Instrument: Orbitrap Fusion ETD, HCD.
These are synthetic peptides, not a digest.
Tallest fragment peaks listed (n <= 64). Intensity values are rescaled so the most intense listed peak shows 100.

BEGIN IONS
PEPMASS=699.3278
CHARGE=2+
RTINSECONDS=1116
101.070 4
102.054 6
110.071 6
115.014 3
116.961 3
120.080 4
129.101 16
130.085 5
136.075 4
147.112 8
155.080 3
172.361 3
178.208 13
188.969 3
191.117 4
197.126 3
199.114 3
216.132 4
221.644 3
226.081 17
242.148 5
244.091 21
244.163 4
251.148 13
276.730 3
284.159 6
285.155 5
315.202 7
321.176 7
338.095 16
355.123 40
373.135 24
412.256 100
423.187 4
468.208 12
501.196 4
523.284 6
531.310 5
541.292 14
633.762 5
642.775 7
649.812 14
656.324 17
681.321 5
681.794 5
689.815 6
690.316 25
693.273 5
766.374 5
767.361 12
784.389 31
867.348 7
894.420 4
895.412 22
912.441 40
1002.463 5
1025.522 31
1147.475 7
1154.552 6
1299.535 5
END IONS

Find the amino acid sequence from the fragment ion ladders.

A precursor at m/z 699.3278 with charge 2+ means a neutral mass of 1396.641 Da.

With water plus a proton (19.018) as the starting point, the y ladder from the C-terminus reads:
y1 147.112: +128.094 = K
y3 315.202: +168.090 = a gap, perhaps A + P
y4 412.256: +97.054 = P
y5 541.292: +129.036 = E
y6 656.324: +115.032 = D
y7 784.389: +128.065 = Q
y8 912.441: +128.052 = Q
y9 1025.522: +113.081 = L/I
y10 1154.552: +129.030 = E
From: last y ion; to: whole peptide (MH+); difference: 243.10 = a gap, perhaps D + Q, or E + N, or G + W

Stepping through the b ions from the N-terminus, beginning from a proton (1.007):
b2 244.091: +243.084 = a gap, perhaps D + Q, or E + N, or G + W
b3 373.135: +129.044 = E

What the steps support is <gap 243.084>ELQQDEP<gap 168.090>K; they leave the rest open. Read L as L or I.

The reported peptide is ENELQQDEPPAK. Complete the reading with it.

243.084 Da is EN, whose residues add up to 243.086.
168.090 Da is PA, whose residues add up to 168.090.
The whole peptide comes to 1396.647 Da, against 1396.641 measured.

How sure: near certain, 99%
Marked peaks:
- y1, 147.112
- y3, 315.202
- y4, 412.256
- y5, 541.292
- y6, 656.324
- y7, 784.389
- y8, 912.441
- y9, 1025.522
- y10, 1154.552
- b2, 244.091
- b3, 373.135
- y1-H2O, 129.101
- y1-NH3, 130.085
- y5-H2O, 523.284
- y7-H2O, 766.374
- y7-NH3, 767.361
- y8-H2O, 894.420
- y8-NH3, 895.412
- b2-H2O, 226.081
- b3-H2O, 355.123
- b4-H2O, 468.208
- a1, 102.054
- p-H2O++, 690.316
- int. LQ, 242.148
- int. QQDE, 501.196
- immonium Q, 101.070